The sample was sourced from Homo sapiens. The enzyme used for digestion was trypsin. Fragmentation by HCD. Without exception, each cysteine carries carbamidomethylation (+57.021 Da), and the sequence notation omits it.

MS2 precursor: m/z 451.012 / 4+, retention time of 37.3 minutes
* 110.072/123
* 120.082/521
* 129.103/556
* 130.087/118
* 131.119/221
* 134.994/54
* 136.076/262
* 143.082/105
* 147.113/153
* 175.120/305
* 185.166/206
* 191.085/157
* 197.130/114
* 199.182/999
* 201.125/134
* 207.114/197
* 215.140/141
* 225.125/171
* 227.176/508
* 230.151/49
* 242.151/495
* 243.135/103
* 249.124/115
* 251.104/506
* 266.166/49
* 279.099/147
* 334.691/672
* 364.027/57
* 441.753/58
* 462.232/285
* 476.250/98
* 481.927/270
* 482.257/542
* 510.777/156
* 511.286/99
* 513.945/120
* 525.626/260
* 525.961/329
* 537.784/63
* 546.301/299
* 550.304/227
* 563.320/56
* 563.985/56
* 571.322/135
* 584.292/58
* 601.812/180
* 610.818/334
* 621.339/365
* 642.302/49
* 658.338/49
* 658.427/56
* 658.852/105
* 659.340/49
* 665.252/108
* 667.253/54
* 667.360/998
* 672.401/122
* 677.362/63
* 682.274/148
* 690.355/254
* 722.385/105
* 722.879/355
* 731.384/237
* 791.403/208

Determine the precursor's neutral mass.
A neutral mass of 1800.019 Da follows from (m/z − 1.00728) × 4.

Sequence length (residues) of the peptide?
It contains 18 residues.

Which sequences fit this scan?
* LLLQLEATKNSKGGSGGK | 99%

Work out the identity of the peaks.
- 129.103: y1-H2O+
- 130.087: y1-NH3+
- 147.113: y1+
- 199.182: a2+
- 227.176: b2+
- 462.232: y6+
- 510.777: y11++
- 525.626: y16+++
- 525.961: y16+++ 13C
- 537.784: y12-NH3++
- 546.301: y12++
- 563.320: y17+++
- 601.812: y13-H2O++
- 610.818: y13++
- 658.852: y14-NH3++
- 667.360: y14++
- 677.362: y8+
- 722.385: y15-H2O++
- 722.879: y15-NH3++
- 731.384: y15++
- 791.403: y9+

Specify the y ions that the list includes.
y1, y6, y8, y9, y11, y12, y13, y14, y15, y16 and y17.